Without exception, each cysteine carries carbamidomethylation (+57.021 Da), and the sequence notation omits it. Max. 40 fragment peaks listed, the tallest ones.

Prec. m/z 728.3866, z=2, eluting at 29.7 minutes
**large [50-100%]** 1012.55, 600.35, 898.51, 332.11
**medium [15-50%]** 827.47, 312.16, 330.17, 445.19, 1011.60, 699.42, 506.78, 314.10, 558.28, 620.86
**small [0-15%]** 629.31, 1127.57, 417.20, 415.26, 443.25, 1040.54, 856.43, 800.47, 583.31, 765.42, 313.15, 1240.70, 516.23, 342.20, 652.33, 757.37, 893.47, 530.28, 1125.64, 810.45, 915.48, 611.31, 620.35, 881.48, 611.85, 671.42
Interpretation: DTDLLAQVPGASLR
How sure: 90%
Molecular formula: C62H106N18O22; Error: -9.8 ppm; Cleavages seen: 7 of 13; Protein match: Membrane protein insertase YidC (yidC, Q1CVG1); Observed mass: 1454.759 Da; Residues whose order the peaks leave open: D1-T2, P9-R14
Explained peaks: 312.16: int(TDL-H2O), 313.15: int(PGAS), 314.10: b3-H2O, 330.17: int(TDL), 332.11: b3, 342.20: int(DLL), 417.20: a4, 443.25: int(TDLL), 445.19: b4, 530.28: a5, 558.28: b5, 600.35: y6, 611.31: b6-H2O, 620.35: y12(2+), 629.31: b6, 699.42: y7, 757.37: b7, 810.45: y8-NH3, 827.47: y8, 881.48: y9-NH3, 898.51: y9, 1011.60: y10

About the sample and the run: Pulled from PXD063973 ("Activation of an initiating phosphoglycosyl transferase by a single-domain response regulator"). Species of origin: Myxococcus xanthus DK 1622. The sample: strain: DK1622 background; material: cells. Proteins were proteolysed with trypsin. Instrument: Orbitrap Exploris 480, HCD.